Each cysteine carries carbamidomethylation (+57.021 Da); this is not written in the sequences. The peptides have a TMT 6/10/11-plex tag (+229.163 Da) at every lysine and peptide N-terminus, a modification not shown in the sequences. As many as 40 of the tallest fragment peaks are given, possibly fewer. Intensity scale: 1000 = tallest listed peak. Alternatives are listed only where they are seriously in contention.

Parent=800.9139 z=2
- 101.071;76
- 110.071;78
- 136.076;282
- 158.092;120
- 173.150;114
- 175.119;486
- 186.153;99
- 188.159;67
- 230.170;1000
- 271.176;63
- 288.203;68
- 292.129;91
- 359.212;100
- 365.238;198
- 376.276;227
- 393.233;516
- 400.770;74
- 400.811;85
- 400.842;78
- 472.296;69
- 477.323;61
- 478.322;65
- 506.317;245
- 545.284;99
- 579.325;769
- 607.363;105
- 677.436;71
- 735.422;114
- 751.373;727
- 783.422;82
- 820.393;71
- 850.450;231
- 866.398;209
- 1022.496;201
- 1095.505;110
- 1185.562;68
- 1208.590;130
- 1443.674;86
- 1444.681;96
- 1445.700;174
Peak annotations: imm(Q) 101.07, imm(Y) 136.08, y1-17 158.09, y1 175.12, whole tag 230.17, y2-17 271.18, y2 288.20, internal YQ 292.13, a1 365.24, b1 393.23, a2 478.32, b2 506.32, y4 579.33, b3 607.36, b4 735.42, y6 751.37, b5 850.45, y7 866.40, b7 1022.50, y9 1095.51, b8 1185.56, y10 1208.59
Ranked matches:
#1 YITQN[Deamidated]GDYQLR (99%)
Modifications: deamidation on N5
Chemical formula: C68[13C]4H110N17[15N]O23
Theoretical neutral mass: 1599.8096 Da
Source protein: AP-1 complex subunit mu-1 (Ap1m1, Q32Q06)
Stretches of unproven order: G6-D7

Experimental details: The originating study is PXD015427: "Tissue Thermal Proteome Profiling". In terms of species, the sample is from Rattus norvegicus. Cleavage enzyme: trypsin. Measured on Q Exactive (HCD).